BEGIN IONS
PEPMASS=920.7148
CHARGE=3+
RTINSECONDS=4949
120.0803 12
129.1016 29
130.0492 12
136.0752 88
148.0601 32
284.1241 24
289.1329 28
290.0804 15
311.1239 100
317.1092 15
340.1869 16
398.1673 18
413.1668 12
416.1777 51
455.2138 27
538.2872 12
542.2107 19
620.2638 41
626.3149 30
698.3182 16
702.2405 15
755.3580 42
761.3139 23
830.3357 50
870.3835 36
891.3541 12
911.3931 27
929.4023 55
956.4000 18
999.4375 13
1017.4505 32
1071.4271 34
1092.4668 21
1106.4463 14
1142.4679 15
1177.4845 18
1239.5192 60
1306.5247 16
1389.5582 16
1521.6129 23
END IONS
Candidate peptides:
1) VGSGDPLEDFC[Carbamidomethyl]ETNPADEEC[Carbamidomethyl]KVYE | secure
Monoisotopic mass: 2759.1215 Da | Precursor error: +0.4 ppm | Share of listed intensity explained: 82% | Bond coverage: 15 of 23 | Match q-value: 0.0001 | Neutral mass: 2759.123 Da
Matched peaks: 120.0803 (imm(F)) | 129.1016 (a2) | 130.0492 (y1-H2O) | 136.0752 (imm(Y)) | 148.0601 (y1) | 284.1241 (int(PAD)) | 289.1329 (int(C[Carbamidomethyl]K)) | 290.0804 (int(C[Carbamidomethyl]E)) | 311.1239 (y2) | 317.1092 (int(GSGD)) | 340.1869 (int(PLE)) | 398.1673 (b5-H2O) | 413.1668 (int(PADE)) | 416.1777 (b5) | 455.2138 (int(DPLE)) | 538.2872 (y4) | 542.2107 (int(PADEE)) | 620.2638 (y10 2+) | 626.3149 (b7) | 698.3182 (y5) | 702.2405 (int(PADEEC[Carbamidomethyl])) | 755.3580 (b8) | 870.3835 (b9) | 956.4000 (y7) | 999.4375 (b10-H2O) | 1017.4505 (b10) | 1071.4271 (y8) | 1142.4679 (y9) | 1177.4845 (b11) | 1239.5192 (y10) | 1306.5247 (b12) | 1389.5582 (b13-H2O) | 1521.6129 (b14)

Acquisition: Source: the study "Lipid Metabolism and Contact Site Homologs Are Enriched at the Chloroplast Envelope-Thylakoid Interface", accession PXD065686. The sample analysed here came from Lathyrus oleraceus. The study asks how lipids move from the chloroplast envelope to the thylakoid membrane, testing for direct membrane contacts. Pea chloroplast membranes were split into inner envelope and thylakoid fractions and then separated on continuous sucrose gradients. Serial gradient fractions were profiled by proteomics to find proteins enriched in an intermediate-density membrane population. Recorded for this sample: material: chloroplast membrane fraction; extract: sucrose gradient membrane fraction, in-gel tryptic digest. The protease here was trypsin. The mass spectrometer used for acquisition was Orbitrap Eclipse.